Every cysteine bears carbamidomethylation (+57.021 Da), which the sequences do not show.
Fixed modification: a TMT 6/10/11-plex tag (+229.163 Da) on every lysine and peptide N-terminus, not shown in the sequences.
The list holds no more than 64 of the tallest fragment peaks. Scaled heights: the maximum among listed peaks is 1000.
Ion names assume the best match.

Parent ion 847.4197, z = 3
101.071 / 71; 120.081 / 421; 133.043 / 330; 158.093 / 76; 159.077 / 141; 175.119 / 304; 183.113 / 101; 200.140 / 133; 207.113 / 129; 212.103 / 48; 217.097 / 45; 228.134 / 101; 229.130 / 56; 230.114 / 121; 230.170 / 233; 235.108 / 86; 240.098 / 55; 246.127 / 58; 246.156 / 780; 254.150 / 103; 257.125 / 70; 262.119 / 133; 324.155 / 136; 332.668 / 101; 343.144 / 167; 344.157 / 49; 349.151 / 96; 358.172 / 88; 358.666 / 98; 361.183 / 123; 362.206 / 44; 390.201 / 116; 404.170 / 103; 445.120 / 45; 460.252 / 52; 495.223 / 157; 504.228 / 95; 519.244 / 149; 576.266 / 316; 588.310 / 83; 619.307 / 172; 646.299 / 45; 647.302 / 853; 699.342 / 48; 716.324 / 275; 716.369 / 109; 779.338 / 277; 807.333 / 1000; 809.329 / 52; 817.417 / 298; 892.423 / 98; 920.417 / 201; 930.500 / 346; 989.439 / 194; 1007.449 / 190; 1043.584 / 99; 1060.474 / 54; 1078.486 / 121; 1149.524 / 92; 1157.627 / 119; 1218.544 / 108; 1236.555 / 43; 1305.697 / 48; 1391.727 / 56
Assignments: 175.119 (y_1), 246.156 (y_2), 361.183 (y_3), 460.252 (y_4), 588.310 (y_5), 716.369 (y_6), 817.417 (y_7), 930.500 (y_8), 1043.584 (y_9), 1157.627 (y_10), 1391.727 (y_12), 390.201 (b_1), 519.244 (b_2), 576.266 (b_3), 647.302 (b_4), 807.333 (b_5), 920.417 (b_6), 1007.449 (b_7), 1078.486 (b_8), 1149.524 (b_9), 1236.555 (b_10), 158.093 (y_1-NH3), 229.130 (y_2-NH3), 344.157 (y_3-NH3), 699.342 (y_6-NH3), 989.439 (b_7-H2O), 1060.474 (b_8-H2O), 1218.544 (b_10-H2O), 362.206 (a_1), 619.307 (a_4), 779.338 (a_5), 892.423 (a_6), 159.077 (internal SA), 200.140 (internal NI-CO), 207.113 (internal SF-CO), 212.103 (internal TQ-H2O), 217.097 (internal SF-H2O), 228.134 (internal NI), 230.114 (internal TQ), 235.108 (internal SF), 257.125 (internal QQ), 262.119 (internal FN), 349.151 (internal SFN), 358.172 (internal TQQ), 101.071 (Imm-Q), 120.081 (Imm-F), 133.043 (Imm-C(cam)), 230.170 (whole tag)
Best candidate: CEGACISAASFNIITQQVDAR, confident, 99%
Mods: only the fixed ones; Monoisotopic mass: 2539.2362 Da; Share of listed intensity explained: 84%

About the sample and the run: In terms of species, the sample is from Homo sapiens. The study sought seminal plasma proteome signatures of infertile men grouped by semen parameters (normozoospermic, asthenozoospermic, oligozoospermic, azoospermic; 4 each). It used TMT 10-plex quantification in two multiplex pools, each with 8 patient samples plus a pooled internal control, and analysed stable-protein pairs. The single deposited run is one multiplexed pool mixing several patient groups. Conditions of this sample: material: seminal plasma. Proteolysis: trypsin. Fragment spectra were generated by HCD and measured on LTQ Orbitrap Velos.